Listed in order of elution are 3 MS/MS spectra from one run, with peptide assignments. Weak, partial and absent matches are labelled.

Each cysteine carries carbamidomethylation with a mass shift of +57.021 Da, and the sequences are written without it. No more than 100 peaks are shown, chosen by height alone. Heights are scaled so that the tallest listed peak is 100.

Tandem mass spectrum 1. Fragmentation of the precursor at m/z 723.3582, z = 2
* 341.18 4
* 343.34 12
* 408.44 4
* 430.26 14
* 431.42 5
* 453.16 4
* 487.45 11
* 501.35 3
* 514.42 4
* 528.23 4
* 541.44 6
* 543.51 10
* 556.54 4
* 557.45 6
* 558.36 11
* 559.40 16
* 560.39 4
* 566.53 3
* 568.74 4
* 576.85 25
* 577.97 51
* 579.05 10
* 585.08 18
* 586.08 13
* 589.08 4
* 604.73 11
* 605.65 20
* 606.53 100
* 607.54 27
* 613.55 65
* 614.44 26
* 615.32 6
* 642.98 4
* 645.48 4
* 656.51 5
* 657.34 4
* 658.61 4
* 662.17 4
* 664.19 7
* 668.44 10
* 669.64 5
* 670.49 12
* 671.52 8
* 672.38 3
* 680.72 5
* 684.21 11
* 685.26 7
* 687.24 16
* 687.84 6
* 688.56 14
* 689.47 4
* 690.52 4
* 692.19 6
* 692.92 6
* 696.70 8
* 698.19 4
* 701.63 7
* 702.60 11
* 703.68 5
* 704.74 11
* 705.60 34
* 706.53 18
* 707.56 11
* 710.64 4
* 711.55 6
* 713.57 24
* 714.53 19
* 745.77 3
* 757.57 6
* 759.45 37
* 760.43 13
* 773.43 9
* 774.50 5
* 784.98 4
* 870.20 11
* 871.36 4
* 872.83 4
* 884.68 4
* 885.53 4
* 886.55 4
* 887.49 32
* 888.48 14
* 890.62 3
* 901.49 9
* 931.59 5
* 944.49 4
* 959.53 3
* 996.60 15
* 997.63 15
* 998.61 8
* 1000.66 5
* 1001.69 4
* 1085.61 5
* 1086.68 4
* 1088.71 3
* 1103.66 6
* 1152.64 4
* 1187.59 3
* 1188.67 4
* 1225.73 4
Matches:
  AFGP(+15.99)GLQGGSAGSPAR	65%
  something else	35%
Matched peaks: y3 343.34 | y4 430.26 | y4 isotope 431.42 | y5 487.45 | y6 558.36 | b6 559.40 | b6 isotope 560.39 | y7 645.48 | b7-NH3 670.49 | y9 759.45 | y9 isotope 760.43 | a9 773.43 | y10 887.49 | b11 959.53 | y11 1000.66 | b13-H2O 1085.61 | b13 1103.66 | y13-H2O 1152.64

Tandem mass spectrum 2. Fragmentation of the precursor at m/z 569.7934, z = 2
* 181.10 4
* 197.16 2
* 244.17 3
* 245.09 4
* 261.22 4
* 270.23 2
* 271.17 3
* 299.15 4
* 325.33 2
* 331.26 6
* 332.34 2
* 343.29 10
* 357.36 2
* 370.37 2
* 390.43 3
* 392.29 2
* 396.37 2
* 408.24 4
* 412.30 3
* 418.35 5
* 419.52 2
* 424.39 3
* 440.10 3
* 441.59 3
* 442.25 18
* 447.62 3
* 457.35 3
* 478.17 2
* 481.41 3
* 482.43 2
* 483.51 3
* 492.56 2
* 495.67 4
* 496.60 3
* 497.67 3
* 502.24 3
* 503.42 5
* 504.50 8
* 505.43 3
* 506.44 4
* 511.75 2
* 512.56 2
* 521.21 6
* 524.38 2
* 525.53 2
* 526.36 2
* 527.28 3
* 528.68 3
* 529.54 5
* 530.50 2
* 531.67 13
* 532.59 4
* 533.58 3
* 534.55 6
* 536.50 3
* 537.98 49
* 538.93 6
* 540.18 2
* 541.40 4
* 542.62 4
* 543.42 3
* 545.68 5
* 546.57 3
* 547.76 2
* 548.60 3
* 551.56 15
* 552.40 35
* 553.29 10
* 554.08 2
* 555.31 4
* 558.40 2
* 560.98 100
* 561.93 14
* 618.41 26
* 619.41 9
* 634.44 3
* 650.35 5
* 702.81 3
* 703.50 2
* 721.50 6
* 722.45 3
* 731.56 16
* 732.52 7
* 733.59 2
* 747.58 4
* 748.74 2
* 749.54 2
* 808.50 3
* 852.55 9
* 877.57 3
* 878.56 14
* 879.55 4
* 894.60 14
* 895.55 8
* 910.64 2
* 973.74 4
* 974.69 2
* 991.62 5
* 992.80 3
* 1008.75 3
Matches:
  M(+15.99)P(+15.99)FLSISSPK	65%
  something else	35%
Matched peaks: b2 261.22 | y3 331.26 | b3 408.24 | y4 418.35 | b4-H2O 503.42 | prec-H2O++ 560.98 | y6 618.41 | y6 isotope 619.41 | b6-H2O 703.50 | b6 721.50 | b6 isotope 722.45 | y7 731.56 | y7 isotope 732.52 | b7 808.50 | b8-H2O 877.57 | y8 878.56 | y8 isotope 879.55 | b8 895.55 | y9 991.62 | y9 isotope 992.80

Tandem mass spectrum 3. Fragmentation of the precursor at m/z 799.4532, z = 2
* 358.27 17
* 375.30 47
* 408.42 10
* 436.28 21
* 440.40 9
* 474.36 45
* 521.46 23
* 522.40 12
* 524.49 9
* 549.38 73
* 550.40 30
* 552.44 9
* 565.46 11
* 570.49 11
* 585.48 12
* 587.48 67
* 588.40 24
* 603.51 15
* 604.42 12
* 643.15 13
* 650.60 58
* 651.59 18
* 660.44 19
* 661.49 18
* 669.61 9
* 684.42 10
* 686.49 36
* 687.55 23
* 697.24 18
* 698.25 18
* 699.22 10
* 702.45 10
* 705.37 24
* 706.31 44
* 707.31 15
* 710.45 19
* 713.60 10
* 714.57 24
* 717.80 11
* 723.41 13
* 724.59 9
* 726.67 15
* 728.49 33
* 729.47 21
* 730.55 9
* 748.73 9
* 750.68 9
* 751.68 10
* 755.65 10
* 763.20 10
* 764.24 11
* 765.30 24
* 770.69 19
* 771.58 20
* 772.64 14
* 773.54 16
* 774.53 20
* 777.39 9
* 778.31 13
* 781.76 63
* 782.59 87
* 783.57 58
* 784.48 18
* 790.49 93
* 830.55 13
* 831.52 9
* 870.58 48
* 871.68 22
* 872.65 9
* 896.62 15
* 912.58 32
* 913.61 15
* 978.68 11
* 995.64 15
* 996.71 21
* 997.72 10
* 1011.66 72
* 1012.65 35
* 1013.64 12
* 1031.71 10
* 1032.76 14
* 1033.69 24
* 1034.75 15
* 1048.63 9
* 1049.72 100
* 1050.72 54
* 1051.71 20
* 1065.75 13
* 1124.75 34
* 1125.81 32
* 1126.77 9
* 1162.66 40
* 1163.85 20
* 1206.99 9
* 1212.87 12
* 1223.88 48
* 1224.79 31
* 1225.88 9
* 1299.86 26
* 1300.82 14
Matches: none found

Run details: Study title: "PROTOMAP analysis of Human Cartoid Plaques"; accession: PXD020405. The sample was sourced from Homo sapiens. The study compares the proteome of ruptured (ulcerated) regions of human carotid atherosclerotic plaques with stable plaque tissue from the same specimens, using the PROTOMAP approach. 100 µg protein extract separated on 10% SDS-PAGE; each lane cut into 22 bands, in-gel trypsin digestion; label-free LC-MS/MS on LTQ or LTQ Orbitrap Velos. Digestion of the proteins employed trypsin. Fragmented by CID. Expect fragment mass errors of up to 0.5 m/z.